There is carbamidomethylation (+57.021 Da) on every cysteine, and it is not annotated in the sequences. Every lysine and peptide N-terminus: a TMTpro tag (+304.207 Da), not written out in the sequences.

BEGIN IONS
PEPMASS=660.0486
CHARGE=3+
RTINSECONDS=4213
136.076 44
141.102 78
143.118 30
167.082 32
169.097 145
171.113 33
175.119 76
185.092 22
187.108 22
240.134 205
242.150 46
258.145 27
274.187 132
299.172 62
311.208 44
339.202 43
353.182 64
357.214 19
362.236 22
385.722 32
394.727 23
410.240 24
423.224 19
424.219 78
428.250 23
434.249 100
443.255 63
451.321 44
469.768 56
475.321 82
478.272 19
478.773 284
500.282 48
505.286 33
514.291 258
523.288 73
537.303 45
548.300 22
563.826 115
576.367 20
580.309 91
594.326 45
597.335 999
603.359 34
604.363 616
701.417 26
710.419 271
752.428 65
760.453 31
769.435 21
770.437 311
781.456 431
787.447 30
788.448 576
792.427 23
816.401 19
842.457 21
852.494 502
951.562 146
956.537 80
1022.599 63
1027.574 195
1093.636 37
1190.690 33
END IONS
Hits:
  GLEPSPAAVAALPPEVR - 0.99
Modifications: only the fixed ones
Molecular formula: C83[13C]7H149N21[15N]2O26
Protein's organism: Mus musculus
Measured neutral mass: 1977.124 Da
Peak labels: 141.102 PA-CO internal, 143.118 AV-CO internal, 167.082 PS-H2O internal, 169.097 PA internal, 171.113 AV internal, 175.119 y1, 185.092 PS internal, 240.134 PAA internal, 242.150 AAV internal, 274.187 y2, 299.172 y5++, 339.202 PAAV internal, 353.182 PSPA internal, 362.236 b1, 410.240 PAAVA internal, 423.224 PPEV internal, 424.219 PSPAA internal, 475.321 b2, 500.282 y4, 523.288 PSPAAV internal, 576.367 a3, 580.309 y5-NH3, 597.335 y5, 604.363 b3, 701.417 b4, 710.419 y6, 760.453 a5, 770.437 b5-H2O, 781.456 y7, 788.448 b5, 852.494 y8, 951.562 y9, 956.537 b7, 1022.599 y10, 1027.574 b8, 1093.636 y11, 1190.690 y12

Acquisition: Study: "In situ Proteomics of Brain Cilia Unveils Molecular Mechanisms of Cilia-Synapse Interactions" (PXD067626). The sample under study is from Mus musculus. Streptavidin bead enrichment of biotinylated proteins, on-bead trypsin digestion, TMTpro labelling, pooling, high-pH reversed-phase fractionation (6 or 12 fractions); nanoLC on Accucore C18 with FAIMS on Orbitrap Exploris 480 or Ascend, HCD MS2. The sample: extract: streptavidin-enriched biotinylated proteins; fraction: fraction 5. The digesting enzyme was trypsin. For these spectra the fragmentation method was HCD.